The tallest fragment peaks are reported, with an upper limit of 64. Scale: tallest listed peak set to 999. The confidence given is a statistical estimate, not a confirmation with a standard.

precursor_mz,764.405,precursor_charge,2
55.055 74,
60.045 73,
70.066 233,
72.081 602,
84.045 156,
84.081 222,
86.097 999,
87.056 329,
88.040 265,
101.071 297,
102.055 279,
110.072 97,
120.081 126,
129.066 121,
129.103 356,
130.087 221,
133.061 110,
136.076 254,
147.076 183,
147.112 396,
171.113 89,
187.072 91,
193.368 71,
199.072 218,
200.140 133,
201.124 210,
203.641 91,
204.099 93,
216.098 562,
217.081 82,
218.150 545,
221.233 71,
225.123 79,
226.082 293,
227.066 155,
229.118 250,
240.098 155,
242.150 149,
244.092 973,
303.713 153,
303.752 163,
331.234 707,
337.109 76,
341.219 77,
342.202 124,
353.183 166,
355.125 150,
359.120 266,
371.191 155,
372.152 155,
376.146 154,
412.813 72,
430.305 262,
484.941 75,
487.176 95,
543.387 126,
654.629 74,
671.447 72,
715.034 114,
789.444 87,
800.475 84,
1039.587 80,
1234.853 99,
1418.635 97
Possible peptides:
#1 NEDQQIEQLVLAK: 0.99
Molecular formula: C65H110N18O24; Matched intensity: 70%
Identified fragments: 72.081 = V immonium, 84.045 = E-H2O immonium, 84.081 = K-NH3 immonium, 86.097 = L/I immonium, 87.056 = a1, 88.040 = D immonium, 101.071 = Q immonium, 102.055 = E immonium, 129.103 = y1-H2O, 130.087 = y1-NH3, 147.112 = y1, 200.140 = y2-H2O, 201.124 = y2-NH3, 216.098 = a2, 218.150 = y2, 226.082 = b2-H2O, 227.066 = b2-NH3, 242.150 = int. QI, 244.092 = b2, 331.234 = y3, 341.219 = int. QLV, 353.183 = int. QIE-H2O, 359.120 = b3, 371.191 = int. QIE, 372.152 = int. DQQ, 430.305 = y4, 487.176 = b4, 543.387 = y5, 671.447 = y6, 800.475 = y7

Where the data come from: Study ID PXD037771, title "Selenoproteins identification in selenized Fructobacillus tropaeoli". The analysed material came from Fructobacillus tropaeoli. Experimental condition: strain: CRL 2034; material: cell-free extract; medium: MRSf; time: 24 h growth; extract: size-exclusion chromatography selenium peak fraction, trypsin digest. The sample was digested using trypsin. Spectra from Q Exactive HF, fragmentation method HCD.